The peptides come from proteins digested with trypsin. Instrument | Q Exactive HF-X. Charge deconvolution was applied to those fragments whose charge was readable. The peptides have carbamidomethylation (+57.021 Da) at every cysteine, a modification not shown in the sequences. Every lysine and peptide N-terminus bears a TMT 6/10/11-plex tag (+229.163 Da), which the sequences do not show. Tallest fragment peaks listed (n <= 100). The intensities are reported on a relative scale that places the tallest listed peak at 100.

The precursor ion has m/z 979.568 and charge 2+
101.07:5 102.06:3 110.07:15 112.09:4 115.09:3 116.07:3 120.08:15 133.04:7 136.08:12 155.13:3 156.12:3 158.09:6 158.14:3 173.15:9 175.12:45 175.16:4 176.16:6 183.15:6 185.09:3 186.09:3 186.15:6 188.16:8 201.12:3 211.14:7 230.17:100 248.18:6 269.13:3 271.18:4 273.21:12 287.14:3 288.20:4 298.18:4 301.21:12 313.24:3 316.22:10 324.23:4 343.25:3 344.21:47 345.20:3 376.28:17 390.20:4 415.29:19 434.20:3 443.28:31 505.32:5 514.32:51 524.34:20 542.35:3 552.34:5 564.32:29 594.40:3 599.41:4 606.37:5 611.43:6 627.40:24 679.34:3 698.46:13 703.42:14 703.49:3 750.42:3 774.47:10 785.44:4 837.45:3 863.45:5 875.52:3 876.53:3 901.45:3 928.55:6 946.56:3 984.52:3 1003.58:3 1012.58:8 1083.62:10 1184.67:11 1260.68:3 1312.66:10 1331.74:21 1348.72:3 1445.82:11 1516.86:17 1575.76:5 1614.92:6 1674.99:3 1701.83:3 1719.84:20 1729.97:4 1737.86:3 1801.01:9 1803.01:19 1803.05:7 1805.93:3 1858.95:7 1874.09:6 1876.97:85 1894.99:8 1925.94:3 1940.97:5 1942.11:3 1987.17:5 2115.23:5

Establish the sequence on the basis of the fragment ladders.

Precursor (2+) at m/z 979.568: neutral mass 1957.121 Da.

y series, read from the C-terminus, beginning at water plus a proton (19.018):
y1 175.12: +156.10 = R
y2 288.20: +113.08 = L/I
y? 611.43: +323.23 = a gap, not read here
y? 698.46: +87.03 = S
y? 1012.58: +314.12 = possibly Q + W
y? 1083.62: +71.04 = A
y? 1184.67: +101.05 = T
y? 1331.74: +147.07 = F
y? 1614.92: +283.18 = a gap, not read here
MH+ exceeds the last y ion by 343.21, corresponding to N with the terminal +229.16

b ladder, read from the N-terminal end, beginning with a proton (1.007):
b1 344.21: +343.20 = N with the terminal +229.16
b2 443.28: +99.07 = V
b3 514.32: +71.04 = A
b4 627.40: +113.08 = L/I
b5 774.47: +147.07 = F
b6 875.52: +101.05 = T
b7 946.56: +71.04 = A
b8 1003.58: +57.02 = G
b10 1260.68: +257.10 = possibly A + W, or C(+57.02) + P, or E + Q

So far the sequence reads NVALFTAG[257.10]S[323.23]LR, with masses in place of the unread parts. Mass does not tell L from I, so L stands for either.

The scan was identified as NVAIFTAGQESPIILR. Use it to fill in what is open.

- QE: calculated 257.101, observed 257.10
- PII: calculated 323.221, observed 323.23
Its calculated mass is 1957.120 Da, and the precursor gives 1957.121.

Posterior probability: 0.99
Peak identities:
- intact tag, 230.17
- b3, 514.32
- b1, 344.21
- y1, 175.12
- b2, 443.28
- b4, 627.40
- y12, 1331.74
- a2, 415.29
- F immonium, 120.08
- y6, 698.46
- y11, 1184.67
- b5, 774.47
- a1, 316.22
- y10, 1083.62
- y9, 1012.58
- y1-NH3, 158.09
- y15, 1614.92
- b7-H2O, 928.55
- y5, 611.43
- Q immonium, 101.07
- a4, 599.41
- internal-PII, 324.23
- R-NH3 immonium, 112.09
- y2-NH3, 271.18
- internal-SPI, 298.18
- y2, 288.20
- b10, 1260.68
- y5-NH3, 594.40
- b8, 1003.58
- E immonium, 102.06
- b7, 946.56
- b6, 875.52